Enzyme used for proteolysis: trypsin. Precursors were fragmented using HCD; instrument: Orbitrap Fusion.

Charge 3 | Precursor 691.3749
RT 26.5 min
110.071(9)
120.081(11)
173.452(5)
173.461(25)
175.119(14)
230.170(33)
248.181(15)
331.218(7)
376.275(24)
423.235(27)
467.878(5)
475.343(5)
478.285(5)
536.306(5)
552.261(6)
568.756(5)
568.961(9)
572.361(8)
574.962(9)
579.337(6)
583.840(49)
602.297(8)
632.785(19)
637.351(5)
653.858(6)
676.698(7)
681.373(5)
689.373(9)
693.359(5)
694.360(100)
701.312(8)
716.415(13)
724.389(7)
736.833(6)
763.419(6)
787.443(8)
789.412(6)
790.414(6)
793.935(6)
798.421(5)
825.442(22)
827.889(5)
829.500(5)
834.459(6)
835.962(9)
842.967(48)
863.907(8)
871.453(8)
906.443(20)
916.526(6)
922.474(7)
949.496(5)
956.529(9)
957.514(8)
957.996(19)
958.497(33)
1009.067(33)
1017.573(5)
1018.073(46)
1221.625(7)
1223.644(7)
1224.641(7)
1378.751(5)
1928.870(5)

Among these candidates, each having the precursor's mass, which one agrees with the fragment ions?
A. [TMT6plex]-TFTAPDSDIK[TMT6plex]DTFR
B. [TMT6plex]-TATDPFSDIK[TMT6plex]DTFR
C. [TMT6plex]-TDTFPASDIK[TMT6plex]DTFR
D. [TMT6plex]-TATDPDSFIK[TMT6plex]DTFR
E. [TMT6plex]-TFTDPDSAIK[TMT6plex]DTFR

E

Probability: 99%
Labelled peaks: b4 (694.360) | y8²⁺ (583.840) | intact tag (230.170) | y3 (423.235) | b11²⁺ (825.442) | b6 (906.443) | y1 (175.119) | imm(F) (120.081) | y13²⁺ (871.453) | b1 (331.218) | b3 (579.337) | y12-NH3²⁺ (789.412) | b13²⁺ (949.496) | b2 (478.285) | y10 (1378.751) | y10-NH3²⁺ (681.373)